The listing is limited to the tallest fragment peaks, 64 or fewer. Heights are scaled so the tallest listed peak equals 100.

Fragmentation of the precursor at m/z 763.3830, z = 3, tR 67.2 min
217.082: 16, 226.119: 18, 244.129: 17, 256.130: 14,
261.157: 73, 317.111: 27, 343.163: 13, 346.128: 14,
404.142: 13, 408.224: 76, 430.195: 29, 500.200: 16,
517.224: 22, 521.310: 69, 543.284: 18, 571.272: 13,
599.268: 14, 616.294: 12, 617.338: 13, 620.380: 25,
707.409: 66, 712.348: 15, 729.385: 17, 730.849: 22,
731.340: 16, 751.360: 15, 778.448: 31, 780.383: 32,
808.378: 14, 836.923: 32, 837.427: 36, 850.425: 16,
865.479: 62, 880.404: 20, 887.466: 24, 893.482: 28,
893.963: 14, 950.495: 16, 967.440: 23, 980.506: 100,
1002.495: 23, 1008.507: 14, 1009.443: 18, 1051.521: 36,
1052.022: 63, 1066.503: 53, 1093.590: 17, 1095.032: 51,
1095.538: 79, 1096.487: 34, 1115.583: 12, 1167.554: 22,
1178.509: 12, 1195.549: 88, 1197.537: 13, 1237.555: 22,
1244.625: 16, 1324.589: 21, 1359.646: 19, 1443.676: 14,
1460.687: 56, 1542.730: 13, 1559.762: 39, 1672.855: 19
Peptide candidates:
#1 VSSDNLLVTDEIDSASVLFNK and a sodium ion in place of a proton (+21.982 Da), position not fixed by the fragments 0.90
Measured neutral mass: 2287.127 Da
Peak annotations: 261.157 [y2], 408.224 [y3], 521.310 [y4], 620.380 [y5], 707.409 [y6], 778.448 [y7], 865.479 [y8], 980.506 [y9], 1093.590 [y10], 1359.646 [y12], 1460.687 [y13], 730.849 [y13 2+], 1559.762 [y14], 780.383 [y14 2+], 1672.855 [y15], 836.923 [y15 2+], 950.495 [y17 2+], 1051.521 [y19 2+], 1095.032 [y20 2+], 616.294 [b6], 729.385 [b7], 1066.503 [b10], 1195.549 [b11], 244.129 [y2-NH3], 1443.676 [y13-NH3], 1542.730 [y14-NH3], 256.130 [b3-H2O], 599.268 [b6-NH3], 712.348 [b7-NH3], 1167.554 [a11], 317.111 [SDN internal], 343.163 [DNL internal], 404.142 [SSDN internal], 430.195 [SDNL internal], 837.427 [y15 2+ isotope], 1052.022 [y19 2+ isotope], 1095.538 [y20 2+ isotope]

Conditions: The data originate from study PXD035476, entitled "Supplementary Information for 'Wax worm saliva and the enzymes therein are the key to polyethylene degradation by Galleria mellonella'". Taxonomy: Galleria mellonella. The study asks whether wax worm (Galleria mellonella larva) saliva and its enzymes oxidize and depolymerize polyethylene. Saliva proteins were profiled by shotgun proteomics, and fractions from size exclusion and ion exchange chromatography were analysed to narrow down candidate oxidases. Recorded for this sample: material: saliva; time: larva; medium: beeswax. Proteolysis: trypsin. Instrument = Q Exactive HF.